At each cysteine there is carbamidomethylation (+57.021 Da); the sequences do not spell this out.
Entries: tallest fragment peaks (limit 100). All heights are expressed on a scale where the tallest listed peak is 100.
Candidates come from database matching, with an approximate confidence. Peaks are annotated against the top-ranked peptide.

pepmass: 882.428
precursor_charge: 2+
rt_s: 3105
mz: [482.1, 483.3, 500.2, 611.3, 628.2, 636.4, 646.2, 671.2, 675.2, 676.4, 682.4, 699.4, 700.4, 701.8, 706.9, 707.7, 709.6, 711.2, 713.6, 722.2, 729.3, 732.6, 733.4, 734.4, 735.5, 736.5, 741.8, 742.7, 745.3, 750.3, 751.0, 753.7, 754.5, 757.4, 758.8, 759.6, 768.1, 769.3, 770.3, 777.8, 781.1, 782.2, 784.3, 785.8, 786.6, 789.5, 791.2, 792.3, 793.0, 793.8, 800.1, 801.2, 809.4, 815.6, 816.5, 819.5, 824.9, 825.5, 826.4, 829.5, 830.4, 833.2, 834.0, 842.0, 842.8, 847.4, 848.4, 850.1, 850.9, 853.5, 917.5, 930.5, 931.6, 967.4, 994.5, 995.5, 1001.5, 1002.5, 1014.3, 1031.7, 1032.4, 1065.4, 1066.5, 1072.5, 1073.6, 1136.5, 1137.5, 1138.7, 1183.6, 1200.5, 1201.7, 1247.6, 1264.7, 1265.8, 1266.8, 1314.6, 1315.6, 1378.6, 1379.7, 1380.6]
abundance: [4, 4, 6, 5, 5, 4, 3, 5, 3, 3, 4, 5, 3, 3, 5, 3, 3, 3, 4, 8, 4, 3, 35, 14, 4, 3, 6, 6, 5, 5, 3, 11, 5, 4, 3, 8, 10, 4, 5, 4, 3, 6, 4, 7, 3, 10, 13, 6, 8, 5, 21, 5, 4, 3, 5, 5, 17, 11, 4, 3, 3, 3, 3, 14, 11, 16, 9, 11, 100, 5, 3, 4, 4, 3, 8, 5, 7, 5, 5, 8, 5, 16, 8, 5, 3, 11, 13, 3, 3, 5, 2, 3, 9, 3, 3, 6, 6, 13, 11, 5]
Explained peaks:
m/z 636.4: y5
m/z 733.4: y6 +P
m/z 847.4: y7 +N
m/z 994.5: y8 +M(+15.99)
m/z 1065.4: y9 +A
m/z 1136.5: y10 +A
m/z 1264.7: y11 +Q
m/z 1378.6: y12 +N
m/z 753.7: y13 2+ +K
m/z 789.5: y14 2+ +A
m/z 824.9: y15 2+ +A
m/z 500.2: b5
m/z 628.2: b6 +Q
m/z 699.4: b7 +A
m/z 770.3: b8 +A
m/z 917.5: b9 +M(+15.99)
m/z 800.1: b15 2+
m/z 830.4: y7-NH3
m/z 482.1: b5-H2O
m/z 483.3: b5-NH3
m/z 611.3: b6-NH3
m/z 682.4: b7-NH3
m/z 700.4: b7 iso1
m/z 734.4: y6 iso1
m/z 848.4: y7 iso1
m/z 995.5: y8 iso1
m/z 1066.5: y9 iso1
m/z 1265.8: y11 iso1
m/z 1379.7: y12 iso1
Candidates, best first: {"DAAKNQAAM(+15.99)NPRNTVF": "99%"}
Chemical formula: C73H118N24O25S | Theoretical neutral mass: 1762.8421 Da | Explained intensity: 37% | Bonds covered: 12 of 15 | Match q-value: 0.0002 | Protein match: Ribosome-associated molecular chaperone sks2 (sks2, Q10284) | Position in protein: 55-70 | Order not fixed by the main ion series: R12-V15

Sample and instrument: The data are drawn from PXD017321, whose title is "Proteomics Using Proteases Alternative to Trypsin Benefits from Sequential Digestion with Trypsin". The sample derives from Schizosaccharomyces pombe OY26. MS instrument: LTQ Orbitrap Elite | fragmentation: CID. Expect fragment mass errors of up to 0.5 m/z.